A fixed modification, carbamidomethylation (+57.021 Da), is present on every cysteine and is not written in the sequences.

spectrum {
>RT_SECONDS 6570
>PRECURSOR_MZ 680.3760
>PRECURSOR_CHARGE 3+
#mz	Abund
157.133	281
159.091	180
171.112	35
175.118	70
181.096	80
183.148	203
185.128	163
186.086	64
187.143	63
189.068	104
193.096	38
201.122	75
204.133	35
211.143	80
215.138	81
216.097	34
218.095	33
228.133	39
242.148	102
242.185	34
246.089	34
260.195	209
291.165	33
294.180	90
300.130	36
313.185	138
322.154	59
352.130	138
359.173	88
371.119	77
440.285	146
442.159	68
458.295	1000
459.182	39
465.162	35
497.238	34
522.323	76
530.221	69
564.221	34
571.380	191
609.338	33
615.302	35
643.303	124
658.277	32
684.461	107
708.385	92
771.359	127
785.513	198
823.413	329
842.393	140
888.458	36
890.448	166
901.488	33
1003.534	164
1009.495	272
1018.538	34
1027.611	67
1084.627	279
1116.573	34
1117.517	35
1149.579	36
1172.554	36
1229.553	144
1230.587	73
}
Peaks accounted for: a2 = 157.13 | internal LG = 171.11 | internal IP-CO = 183.15 | b2 = 185.13 | internal GQ = 186.09 | internal TL-CO = 187.14 | internal IP = 211.14 | internal TL = 215.14 | internal QS = 216.10 | internal LGG = 228.13 | internal LQ = 242.15 | y2-H2O = 242.19 | y2 = 260.20 | internal GGGQ = 300.13 | b3 = 313.19 | y4-H2O = 440.29 | y4 = 458.30 | b5-H2O = 497.24 | y5 = 571.38 | a7 = 615.30 | b7 = 643.30 | y6 = 684.46 | b8 = 771.36 | y7 = 785.51 | b9 = 842.39 | y10 = 1027.61 | y11 = 1084.63
Putative peptide: ALQSDGAQALGGGQTLIPTLK
Chance of being right: 99%
Modifications: none | Monoisotopic mass: 2038.1059 Da | Explained intensity: 57% | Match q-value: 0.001 | Observed mass: 2038.106 Da

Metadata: The proteins underwent trypsin digestion. Instrument: Q Exactive.